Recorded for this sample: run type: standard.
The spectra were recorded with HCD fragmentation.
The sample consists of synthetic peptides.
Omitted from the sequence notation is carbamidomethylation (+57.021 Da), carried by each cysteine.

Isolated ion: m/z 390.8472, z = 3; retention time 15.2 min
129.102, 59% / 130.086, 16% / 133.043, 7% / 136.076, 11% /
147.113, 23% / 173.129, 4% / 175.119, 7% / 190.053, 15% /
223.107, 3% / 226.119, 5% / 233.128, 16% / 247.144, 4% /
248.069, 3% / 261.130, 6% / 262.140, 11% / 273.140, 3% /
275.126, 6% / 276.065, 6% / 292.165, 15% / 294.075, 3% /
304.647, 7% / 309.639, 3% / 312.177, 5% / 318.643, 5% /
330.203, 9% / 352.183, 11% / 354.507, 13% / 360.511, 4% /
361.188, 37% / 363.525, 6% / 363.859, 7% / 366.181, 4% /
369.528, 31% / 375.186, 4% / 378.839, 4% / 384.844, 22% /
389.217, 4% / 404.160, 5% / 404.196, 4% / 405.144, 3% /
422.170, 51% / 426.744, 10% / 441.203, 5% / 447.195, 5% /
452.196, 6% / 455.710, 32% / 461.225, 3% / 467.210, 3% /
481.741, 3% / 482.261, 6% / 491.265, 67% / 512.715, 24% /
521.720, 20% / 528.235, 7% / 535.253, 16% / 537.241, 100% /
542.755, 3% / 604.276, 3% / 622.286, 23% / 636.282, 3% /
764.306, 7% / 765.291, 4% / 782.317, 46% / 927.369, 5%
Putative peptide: PYKCSLCDK
Probability correct: 0.99
Mods: only the fixed ones; Chemical formula: C49H79N13O16S2; Mass error: -1.0 ppm; Cleavages seen: 8 of 8; Neutral mass: 1169.520 Da; Residues the ladder does not order: none
Ions assigned: y1-H2O (129.102), y1-NH3 (130.086), Imm-C(cam) (133.043), Imm-Y (136.076), y1 (147.113), a2 (233.128), int CS (248.069), y2 (262.140), b4(2+) (275.126), int CD (276.065), int YK (292.165), b5-H2O(2+) (309.639), b5(2+) (318.643), b6-H2O(2+) (366.181), b6(2+) (375.186), prec-H2O(3+) (384.844), b3 (389.217), y3-H2O (404.160), y3-NH3 (405.144), y3 (422.170), y7-NH3(2+) (447.195), int YKC (452.196), y7(2+) (455.710), b8(2+) (512.715), y8-H2O(2+) (528.235), y4 (535.253), y8(2+) (537.241), y5-H2O (604.276), y5 (622.286), b5 (636.282), y6-H2O (764.306), y6-NH3 (765.291), y6 (782.317)